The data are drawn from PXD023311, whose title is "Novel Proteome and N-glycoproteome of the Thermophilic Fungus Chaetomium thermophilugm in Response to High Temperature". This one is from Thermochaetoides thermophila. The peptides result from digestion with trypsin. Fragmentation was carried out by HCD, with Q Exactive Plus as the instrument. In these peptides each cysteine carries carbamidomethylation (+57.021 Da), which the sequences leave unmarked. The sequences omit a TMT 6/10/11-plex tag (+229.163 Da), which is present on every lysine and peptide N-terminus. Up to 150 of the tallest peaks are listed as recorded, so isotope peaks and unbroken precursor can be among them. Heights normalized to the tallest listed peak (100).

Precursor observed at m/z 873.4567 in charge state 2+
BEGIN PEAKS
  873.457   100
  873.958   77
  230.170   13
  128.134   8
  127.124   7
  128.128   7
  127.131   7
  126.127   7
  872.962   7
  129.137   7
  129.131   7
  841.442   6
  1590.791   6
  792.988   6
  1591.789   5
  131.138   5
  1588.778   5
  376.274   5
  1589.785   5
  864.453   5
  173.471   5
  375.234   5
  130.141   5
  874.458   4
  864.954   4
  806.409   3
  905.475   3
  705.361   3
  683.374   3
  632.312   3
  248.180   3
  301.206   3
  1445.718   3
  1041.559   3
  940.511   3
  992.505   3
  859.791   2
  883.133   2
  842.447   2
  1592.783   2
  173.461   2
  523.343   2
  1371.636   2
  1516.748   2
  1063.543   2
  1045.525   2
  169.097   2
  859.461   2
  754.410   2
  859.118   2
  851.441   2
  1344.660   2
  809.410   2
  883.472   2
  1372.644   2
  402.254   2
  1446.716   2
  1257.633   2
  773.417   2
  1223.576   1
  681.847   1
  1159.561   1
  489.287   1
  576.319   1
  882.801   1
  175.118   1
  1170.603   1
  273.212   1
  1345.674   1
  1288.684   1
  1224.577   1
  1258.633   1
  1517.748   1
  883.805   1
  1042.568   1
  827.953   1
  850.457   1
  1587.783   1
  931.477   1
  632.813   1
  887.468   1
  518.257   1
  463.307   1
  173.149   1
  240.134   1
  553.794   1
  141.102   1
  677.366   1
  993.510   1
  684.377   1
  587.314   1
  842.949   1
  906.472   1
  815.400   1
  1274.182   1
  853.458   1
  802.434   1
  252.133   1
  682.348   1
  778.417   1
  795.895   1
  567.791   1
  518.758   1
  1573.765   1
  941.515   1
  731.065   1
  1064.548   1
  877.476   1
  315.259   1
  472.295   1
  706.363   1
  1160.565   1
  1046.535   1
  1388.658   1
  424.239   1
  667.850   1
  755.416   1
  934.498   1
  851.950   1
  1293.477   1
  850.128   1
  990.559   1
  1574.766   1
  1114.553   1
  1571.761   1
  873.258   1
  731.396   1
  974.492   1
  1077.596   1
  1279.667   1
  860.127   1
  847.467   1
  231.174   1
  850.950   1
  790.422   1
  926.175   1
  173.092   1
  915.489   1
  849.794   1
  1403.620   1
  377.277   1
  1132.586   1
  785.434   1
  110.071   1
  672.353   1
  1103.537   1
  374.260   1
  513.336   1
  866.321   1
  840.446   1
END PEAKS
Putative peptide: ATSSETVSACFK
Estimated confidence: confident
Calculated mass: 1744.9071 Da
Intensity explained: 72%
Bonds covered: 11 of 11
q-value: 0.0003
Protein match: Serine/threonine-protein kinase TOR (CTHT_0046380, G0S9M0)
Protein positions: 201-212
Protein's organism: Chaetomium thermophilum
Observed mass: 1744.899 Da
Assignments:
126.13 → reporter
127.12 → reporter
127.13 → reporter
128.13 → reporter
128.13 → reporter
129.13 → reporter
129.14 → reporter
130.14 → reporter
131.14 → reporter
230.17 → whole tag
231.17 → whole tag 13C
273.21 → a1
301.21 → b1
374.26 → a2
376.27 → y1
377.28 → y1 13C
402.25 → b2
489.29 → b3
523.34 → y2
576.32 → b4
677.37 → a5
683.37 → y3
684.38 → y3 13C
705.36 → b5
706.36 → b5 13C
754.41 → y4
755.42 → y4 13C
778.42 → a6
806.41 → b6
841.44 → y5
842.45 → y5 13C
864.45 → prec-H2O²⁺
864.95 → prec-H2O²⁺ 13C
873.46 → prec²⁺
873.96 → prec²⁺ 13C
874.46 → prec²⁺ 13C2
877.48 → a7
887.47 → b7-H2O
905.48 → b7
906.47 → b7 13C
940.51 → y6
941.52 → y6 13C
974.49 → b8-H2O
992.51 → b8
993.51 → b8 13C
1041.56 → y7
1042.57 → y7 13C
1063.54 → b9
1064.55 → b9 13C
1170.60 → y8
1223.58 → b10
1224.58 → b10 13C
1257.63 → y9
1258.63 → y9 13C
1344.66 → y10
1345.67 → y10 13C
1445.72 → y11
1446.72 → y11 13C